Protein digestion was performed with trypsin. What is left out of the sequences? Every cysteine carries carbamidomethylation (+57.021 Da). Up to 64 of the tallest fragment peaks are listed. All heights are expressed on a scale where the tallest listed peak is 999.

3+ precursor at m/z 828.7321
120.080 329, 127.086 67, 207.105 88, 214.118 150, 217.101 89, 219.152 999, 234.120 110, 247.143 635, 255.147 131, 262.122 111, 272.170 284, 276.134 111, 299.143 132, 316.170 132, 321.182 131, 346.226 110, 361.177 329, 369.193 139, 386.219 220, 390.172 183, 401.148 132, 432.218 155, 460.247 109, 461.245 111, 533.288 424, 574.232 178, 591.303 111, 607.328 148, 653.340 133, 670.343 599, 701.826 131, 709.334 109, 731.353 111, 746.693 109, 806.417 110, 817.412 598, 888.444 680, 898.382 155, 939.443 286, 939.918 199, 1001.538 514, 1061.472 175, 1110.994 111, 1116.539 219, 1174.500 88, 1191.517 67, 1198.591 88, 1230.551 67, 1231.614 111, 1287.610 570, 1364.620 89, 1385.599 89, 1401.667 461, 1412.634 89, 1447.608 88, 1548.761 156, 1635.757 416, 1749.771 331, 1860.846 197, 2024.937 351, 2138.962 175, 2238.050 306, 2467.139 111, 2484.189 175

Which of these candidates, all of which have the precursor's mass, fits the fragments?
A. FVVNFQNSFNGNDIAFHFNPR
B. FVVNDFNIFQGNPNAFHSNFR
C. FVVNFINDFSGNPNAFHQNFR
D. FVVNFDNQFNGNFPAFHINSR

Option A, FVVNFQNSFNGNDIAFHFNPR. The matched b and y ions number 19 for A, 5 for B, 7 for C and 7 for D.

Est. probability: 99%
Peak annotations:
120.080,Imm-F
214.118,internal VN
219.152,a2
247.143,b2
255.147,y2-NH3
272.170,y2
276.134,internal FQ
369.193,y3-NH3
386.219,y3
460.247,b4
533.288,y4
607.328,b5
670.343,y5
746.693,y19^3
817.412,y6
888.444,y7
939.443,y16^2
1001.538,y8
1061.472,y18-NH3^2
1110.994,y19-NH3^2
1116.539,y9
1287.610,y11
1401.667,y12
1548.761,y13
1635.757,y14
1860.846,y16-NH3
2024.937,y17
2138.962,y18
2238.050,y19
2484.189,parent